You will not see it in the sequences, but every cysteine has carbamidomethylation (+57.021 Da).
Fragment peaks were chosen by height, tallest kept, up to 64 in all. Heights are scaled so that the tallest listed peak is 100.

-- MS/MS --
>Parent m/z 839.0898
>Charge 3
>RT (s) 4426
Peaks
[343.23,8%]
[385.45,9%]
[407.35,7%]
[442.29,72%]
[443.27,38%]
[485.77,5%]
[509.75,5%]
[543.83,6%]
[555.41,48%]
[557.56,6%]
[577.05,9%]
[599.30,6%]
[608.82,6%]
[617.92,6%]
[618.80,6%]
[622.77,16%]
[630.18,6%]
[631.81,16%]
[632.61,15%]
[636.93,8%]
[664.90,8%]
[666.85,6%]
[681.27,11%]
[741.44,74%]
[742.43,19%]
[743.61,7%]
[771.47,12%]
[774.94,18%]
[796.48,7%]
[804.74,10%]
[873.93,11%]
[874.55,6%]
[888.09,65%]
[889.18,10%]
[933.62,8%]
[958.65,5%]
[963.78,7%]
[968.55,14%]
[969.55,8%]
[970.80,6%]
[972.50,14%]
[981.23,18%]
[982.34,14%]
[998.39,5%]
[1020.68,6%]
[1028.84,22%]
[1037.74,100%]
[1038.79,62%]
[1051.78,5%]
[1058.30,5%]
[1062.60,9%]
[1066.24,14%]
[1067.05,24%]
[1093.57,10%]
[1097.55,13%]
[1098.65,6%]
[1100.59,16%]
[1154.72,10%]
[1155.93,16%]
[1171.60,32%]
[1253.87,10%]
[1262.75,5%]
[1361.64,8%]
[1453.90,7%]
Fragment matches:
mz,ion
442.29,y4
555.41,y5
741.44,y6
968.55,y8
1097.55,y9
1154.72,y10
631.81,b10^2
1361.64,b11
681.27,b11^2
888.09,b15^2
981.23,b16^2
1037.74,b17^2
1066.24,b18^2
622.77,b10-18^2
742.43,y6 M+1
969.55,y8 M+1
1098.65,y9 M+1
What it could be: {"SLQCHPTFQYVGENIWLGPLR": 0.99}
Molecular formula: C115H171N31O31S
Calculated mass: 2514.2478 Da
Precursor error: -0.1 ppm
Bonds covered: 8 of 20
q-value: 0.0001
Residues the ladder does not order: S1-Y10, N14-I15, P19-R21

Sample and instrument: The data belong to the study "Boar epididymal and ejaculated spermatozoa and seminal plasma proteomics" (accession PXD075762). The sample originates from Sus scrofa domesticus. Sample conditions: strain: Pietrain; material: epididymal spermatozoa; health: mature fertile; fraction: gel band 14; extract: SDS extraction, SDS-PAGE in-gel tryptic digest. For digestion, trypsin was used. Fragmentation was carried out by CID, with LTQ Orbitrap Velos as the instrument. Fragment m/z values are accurate only to about 0.5.